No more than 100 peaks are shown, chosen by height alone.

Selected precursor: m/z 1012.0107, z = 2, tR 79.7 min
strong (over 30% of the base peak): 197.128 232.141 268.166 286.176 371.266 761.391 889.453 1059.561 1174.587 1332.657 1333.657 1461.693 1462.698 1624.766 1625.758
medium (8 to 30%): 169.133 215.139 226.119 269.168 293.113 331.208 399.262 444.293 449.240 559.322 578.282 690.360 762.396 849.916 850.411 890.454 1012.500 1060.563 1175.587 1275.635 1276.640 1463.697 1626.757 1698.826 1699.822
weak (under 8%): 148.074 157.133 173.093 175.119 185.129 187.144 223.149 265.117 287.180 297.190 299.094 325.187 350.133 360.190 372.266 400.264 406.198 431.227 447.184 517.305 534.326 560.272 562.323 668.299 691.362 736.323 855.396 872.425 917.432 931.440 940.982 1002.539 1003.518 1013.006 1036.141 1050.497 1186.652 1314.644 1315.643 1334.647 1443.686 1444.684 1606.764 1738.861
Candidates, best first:
1) ITAIYEGTN(+0.98)GIQAMDLVGR	confident, 99%
Elemental formula: C87H143N23O30S | Mass error: -1.2 ppm | Explained intensity: 84% | Backbone bonds with an ion: 17 of 18 | Source protein: 3-methylmercaptopropionyl-CoA dehydrogenase (Pden_0434, A1AZ54) | Residues: 417-435 | Protein's organism: Paracoccus denitrificans
Ion assignments: 157.133 -> internal AI-CO, 173.093 -> internal TA, 175.119 -> y1, 185.129 -> internal AI, 187.144 -> a2, 197.128 -> b2-H2O, 215.139 -> b2, 232.141 -> y2, 265.117 -> internal YE-CO, 268.166 -> b3-H2O, 269.168 -> b3-H2O M+1, 286.176 -> b3, 287.180 -> b3 M+1, 293.113 -> internal YE, 331.208 -> y3, 350.133 -> internal YEG, 371.266 -> a4, 372.266 -> a4 M+1, 399.262 -> b4, 400.264 -> b4 M+1, 406.198 -> internal IYE, 444.293 -> y4, 449.240 -> internal TAIY, 534.326 -> a5, 559.322 -> y5, 562.323 -> b5, 690.360 -> y6, 691.362 -> y6 M+1, 761.391 -> y7, 762.396 -> y7 M+1, 872.425 -> y8-NH3, 889.453 -> y8, 890.454 -> y8 M+1, 1002.539 -> y9, 1059.561 -> y10, 1060.563 -> y10 M+1, 1174.587 -> y11, 1175.587 -> y11 M+1, 1275.635 -> y12, 1276.640 -> y12 M+1, 1314.644 -> y13-H2O, 1315.643 -> y13-H2O M+1, 1332.657 -> y13, 1333.657 -> y13 M+1, 1443.686 -> y14-H2O, 1444.684 -> y14-H2O M+1, 1461.693 -> y14, 1462.698 -> y14 M+1, 1463.697 -> y14 M+2, 1606.764 -> y15-H2O, 1624.766 -> y15, 1625.758 -> y15 M+1, 1626.757 -> y15 M+2

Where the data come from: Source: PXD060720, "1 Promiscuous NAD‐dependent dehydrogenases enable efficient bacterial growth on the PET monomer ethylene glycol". The specimen is from Paracoccus denitrificans SD1. Cell pellets lysed in detergent with heat and sonication, reduced (TCEP), alkylated (iodoacetamide), SP3 cleanup and tryptic digest, C18 desalting; nanoLC C18 reversed-phase, Orbitrap, data-independent acquisition. Proteins were proteolysed with trypsin. Tandem mass spectra were obtained on Orbitrap Exploris 480 by means of HCD fragmentation.